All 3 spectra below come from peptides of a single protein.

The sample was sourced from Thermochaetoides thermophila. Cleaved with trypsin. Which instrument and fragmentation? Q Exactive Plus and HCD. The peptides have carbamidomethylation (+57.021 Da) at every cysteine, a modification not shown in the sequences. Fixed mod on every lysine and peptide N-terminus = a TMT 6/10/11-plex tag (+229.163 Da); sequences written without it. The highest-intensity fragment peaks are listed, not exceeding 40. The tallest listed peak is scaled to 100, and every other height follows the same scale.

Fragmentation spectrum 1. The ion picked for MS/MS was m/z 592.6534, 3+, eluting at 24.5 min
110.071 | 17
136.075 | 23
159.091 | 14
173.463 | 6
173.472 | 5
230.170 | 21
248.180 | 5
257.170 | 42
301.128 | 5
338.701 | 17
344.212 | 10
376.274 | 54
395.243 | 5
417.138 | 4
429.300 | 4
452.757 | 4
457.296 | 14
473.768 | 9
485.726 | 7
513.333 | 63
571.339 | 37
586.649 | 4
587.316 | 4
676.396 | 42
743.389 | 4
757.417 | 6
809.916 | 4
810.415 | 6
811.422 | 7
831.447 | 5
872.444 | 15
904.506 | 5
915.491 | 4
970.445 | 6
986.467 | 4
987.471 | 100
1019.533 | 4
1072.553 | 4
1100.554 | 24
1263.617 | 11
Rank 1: NINWDDIYHK (very strong)
Peak annotations:
110.071,Imm-H
136.075,Imm-Y
159.091,Imm-W
230.170,tag ion
257.170,y(2)^2+
301.128,int(NW)
338.701,y(3)^2+
344.212,b(1)
376.274,y(1)
395.243,y(4)^2+
417.138,int(WDD)
429.300,a(2)
452.757,y(5)^2+
457.296,b(2)
513.333,y(2)
571.339,b(3)
586.649,precursor-H2O^3+
676.396,y(3)
757.417,b(4)
872.444,b(5)
904.506,y(5)
970.445,b(6)-NH3
987.471,b(6)
1019.533,y(6)
1072.553,a(7)
1100.554,b(7)
1263.617,b(8)

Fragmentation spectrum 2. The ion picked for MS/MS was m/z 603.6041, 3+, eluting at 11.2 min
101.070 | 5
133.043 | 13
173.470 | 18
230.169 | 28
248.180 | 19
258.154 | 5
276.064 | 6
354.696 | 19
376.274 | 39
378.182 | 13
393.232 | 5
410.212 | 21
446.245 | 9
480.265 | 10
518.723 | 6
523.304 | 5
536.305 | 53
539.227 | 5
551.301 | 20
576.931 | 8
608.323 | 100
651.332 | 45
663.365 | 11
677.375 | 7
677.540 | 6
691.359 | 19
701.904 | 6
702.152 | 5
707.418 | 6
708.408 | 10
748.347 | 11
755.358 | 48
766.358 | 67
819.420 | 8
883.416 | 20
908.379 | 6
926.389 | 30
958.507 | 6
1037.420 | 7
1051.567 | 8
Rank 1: YSAGM(+15.99)QCDDCK (very strong)
Peak annotations:
101.070,Imm-Q
133.043,Imm-C(cam)
230.169,tag ion
276.064,int(CD)
376.274,y(1)
393.232,b(1)
480.265,b(2)
518.723,y(6)-H2O^2+
523.304,a(3)
536.305,y(2)
551.301,b(3)
608.323,b(4)
651.332,y(3)
691.359,b(5)-CH4SO
748.347,y(4)-H2O
755.358,b(5)
766.358,y(4)
819.420,b(6)-CH4SO
883.416,b(6)
908.379,y(5)-H2O
926.389,y(5)
1037.420,y(6)-NH3

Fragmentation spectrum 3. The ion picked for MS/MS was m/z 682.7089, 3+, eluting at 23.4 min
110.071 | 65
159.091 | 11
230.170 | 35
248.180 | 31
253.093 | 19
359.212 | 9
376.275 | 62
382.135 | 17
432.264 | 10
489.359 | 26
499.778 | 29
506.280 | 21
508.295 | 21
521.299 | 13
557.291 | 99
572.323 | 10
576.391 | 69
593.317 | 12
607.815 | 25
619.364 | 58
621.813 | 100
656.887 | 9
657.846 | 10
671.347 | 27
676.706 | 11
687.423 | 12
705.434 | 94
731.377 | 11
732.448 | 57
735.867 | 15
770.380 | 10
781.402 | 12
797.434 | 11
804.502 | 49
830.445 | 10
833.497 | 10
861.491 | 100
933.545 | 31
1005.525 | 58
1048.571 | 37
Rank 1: EFIIEHDEVESIK (very strong)
Peak annotations:
110.071,Imm-H
230.170,tag ion
253.093,int(HD)
359.212,b(1)
376.275,y(1)
382.135,int(EHD)
489.359,y(2)
499.778,b(6)^2+
506.280,b(2)
557.291,b(7)^2+
576.391,y(3)
593.317,y(8)^2+
619.364,b(3)
621.813,b(8)^2+
657.846,y(9)^2+
671.347,b(9)^2+
676.706,precursor-H2O^3+
687.423,y(4)-H2O
705.434,y(4)
732.448,b(4)
735.867,b(10)^2+
770.380,b(11)-H2O^2+
804.502,y(5)
833.497,a(5)
861.491,b(5)
933.545,y(6)
1048.571,y(7)

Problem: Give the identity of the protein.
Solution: Protein kinase C-like (CTHT_0037100, G0S7P8, Chaetomium thermophilum).

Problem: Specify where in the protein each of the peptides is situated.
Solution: YSAGMQCDDCK (463-473), EFIIEHDEVESIK (855-867), NINWDDIYHK (1082-1091).

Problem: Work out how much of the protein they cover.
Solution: They cover 3% of the protein, 34 of its 1147 residues.